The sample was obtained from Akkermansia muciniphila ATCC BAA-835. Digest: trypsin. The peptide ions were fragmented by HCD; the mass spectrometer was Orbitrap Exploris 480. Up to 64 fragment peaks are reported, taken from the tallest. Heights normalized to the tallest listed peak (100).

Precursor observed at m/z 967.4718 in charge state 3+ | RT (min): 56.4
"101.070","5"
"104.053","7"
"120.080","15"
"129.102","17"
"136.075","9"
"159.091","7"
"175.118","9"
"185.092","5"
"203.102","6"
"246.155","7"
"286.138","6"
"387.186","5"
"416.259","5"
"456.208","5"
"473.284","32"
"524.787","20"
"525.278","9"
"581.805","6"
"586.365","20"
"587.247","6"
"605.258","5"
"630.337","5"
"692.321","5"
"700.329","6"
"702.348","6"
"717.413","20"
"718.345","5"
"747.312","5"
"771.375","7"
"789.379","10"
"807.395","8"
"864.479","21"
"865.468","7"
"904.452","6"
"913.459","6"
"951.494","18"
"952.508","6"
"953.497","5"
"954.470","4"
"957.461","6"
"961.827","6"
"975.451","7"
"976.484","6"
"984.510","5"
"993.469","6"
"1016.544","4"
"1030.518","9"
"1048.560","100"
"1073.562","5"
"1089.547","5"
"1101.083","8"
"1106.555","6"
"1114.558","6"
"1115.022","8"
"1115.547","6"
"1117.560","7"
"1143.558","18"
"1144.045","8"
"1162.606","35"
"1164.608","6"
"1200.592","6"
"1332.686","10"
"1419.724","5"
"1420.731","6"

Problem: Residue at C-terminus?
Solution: That is arginine (R).

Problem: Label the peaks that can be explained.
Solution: 175.12: y1 +R, 246.16: y2 +A, 416.26: y4 +GI, 473.28: y5 +G, 586.37: y6 +I, 717.41: y7 +M, 864.48: y8 +F, 951.49: y9 +S, 1048.56: y10 +P, 524.79: y10++, 1162.61: y11 +N, 581.81: y11++, 1332.69: y13 +GL, 1419.72: y14 +S, 954.47: y18++, 203.10: b2 +TT, 807.40: b8, 993.47: b9 +W, 1106.56: b10 +L, 185.09: b2-H2O, 286.14: b3-H2O, 387.19: b4-H2O, 605.26: b6-H2O, 718.35: b7-H2O, 789.38: b8-H2O, 975.45: b9-H2O, 104.05: Imm-M, 120.08: Imm-F, 159.09: Imm-W, 1420.73: y14 isotope

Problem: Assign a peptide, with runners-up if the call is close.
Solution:
1) TTTTSMLAWLMEDSGLNPSFMIGGIAR (confidence 99%)

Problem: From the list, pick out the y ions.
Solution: y1, y2, y4, y5, y6, y7, y8, y9, y10, y11, y13, y14 and y18.

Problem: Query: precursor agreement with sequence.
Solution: The m/z should be 967.4712 in theory, so the error is +0.6 ppm.

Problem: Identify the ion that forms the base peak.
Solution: At m/z 1048.560: y10, corresponding to the last 10 residues (PSFMIGGIAR), charge 1+.